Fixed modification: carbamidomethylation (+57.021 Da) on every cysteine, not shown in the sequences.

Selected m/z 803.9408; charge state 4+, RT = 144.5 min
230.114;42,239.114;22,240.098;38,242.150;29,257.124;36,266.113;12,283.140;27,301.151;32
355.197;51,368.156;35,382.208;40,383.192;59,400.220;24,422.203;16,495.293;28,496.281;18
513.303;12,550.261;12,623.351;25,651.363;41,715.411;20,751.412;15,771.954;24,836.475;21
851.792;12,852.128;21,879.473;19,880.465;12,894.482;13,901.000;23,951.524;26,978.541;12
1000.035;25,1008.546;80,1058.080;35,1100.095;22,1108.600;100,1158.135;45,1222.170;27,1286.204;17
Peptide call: QTAVLQQQVTVNTEELKGTEVQLTELRR isolated at M+1
Confidence: fairly confident
Modifications: none
Elemental formula: C136H235N41O48
Monoisotopic mass: 3210.7208 Da
Backbone bonds with an ion: 16 of 27
Protein: Keratin, type I cytoskeletal 20 (KRT20, P35900)
Residues: 264-291
Organism: Homo sapiens
Order not shown by the fragments: Q1-T2, G18-R28
Fragment matches: {"y11++": 651.363, "y12++ +K": 715.411, "y13++ +L": 771.954, "y14++ +E": 836.475, "y15++ +E": 901.000, "y16++ +T": 951.524, "y17++ +N": 1008.546, "y18++ +V": 1058.080, "y19++ +T": 1108.600, "y20++ +V": 1158.135, "y21++ +Q": 1222.170, "y22++ +Q": 1286.204, "b2 +QT": 230.114, "b3 +A": 301.151, "b4 +V": 400.220, "b5 +L": 513.303, "y17-NH3++": 1000.035, "y19-NH3++": 1100.095, "b3-H2O": 283.140, "b4-H2O": 382.208, "b4-NH3": 383.192, "b5-H2O": 495.293, "b5-NH3": 496.281, "b6-H2O": 623.351, "b7-H2O": 751.412, "b8-H2O": 879.473, "b9-H2O": 978.541, "int LQ": 242.150, "int QQ": 257.124}

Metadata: Species: Homo sapiens. The peptides come from proteins digested with trypsin. Fragmentation = HCD.